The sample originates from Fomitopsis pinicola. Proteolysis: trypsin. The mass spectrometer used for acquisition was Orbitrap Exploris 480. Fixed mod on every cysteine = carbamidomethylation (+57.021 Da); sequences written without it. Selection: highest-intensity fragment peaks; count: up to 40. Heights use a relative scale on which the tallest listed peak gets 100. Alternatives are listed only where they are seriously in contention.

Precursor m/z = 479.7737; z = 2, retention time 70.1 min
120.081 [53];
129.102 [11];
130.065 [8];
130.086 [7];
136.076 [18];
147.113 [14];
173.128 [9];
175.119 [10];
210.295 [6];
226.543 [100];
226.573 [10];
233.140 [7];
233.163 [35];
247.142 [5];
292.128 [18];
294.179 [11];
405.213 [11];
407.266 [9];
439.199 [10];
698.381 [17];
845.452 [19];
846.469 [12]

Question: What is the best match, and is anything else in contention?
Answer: IFYQLFK - very strong

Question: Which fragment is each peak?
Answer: 120.081 is imm. F; 129.102 is y1-H2O; 130.086 is y1-NH3; 136.076 is imm. Y; 147.113 is y1; 233.163 is a2; 292.128 is YQ internal; 294.179 is y2; 405.213 is YQL internal; 407.266 is y3; 439.199 is FYQ internal; 698.381 is y5; 845.452 is y6

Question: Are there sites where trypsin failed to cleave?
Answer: Count: 0.

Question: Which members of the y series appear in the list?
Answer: y1, y2, y3, y5 and y6.

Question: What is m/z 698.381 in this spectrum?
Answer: m/z 698.381 = y5; the last 5 residues (YQLFK), charge 1+.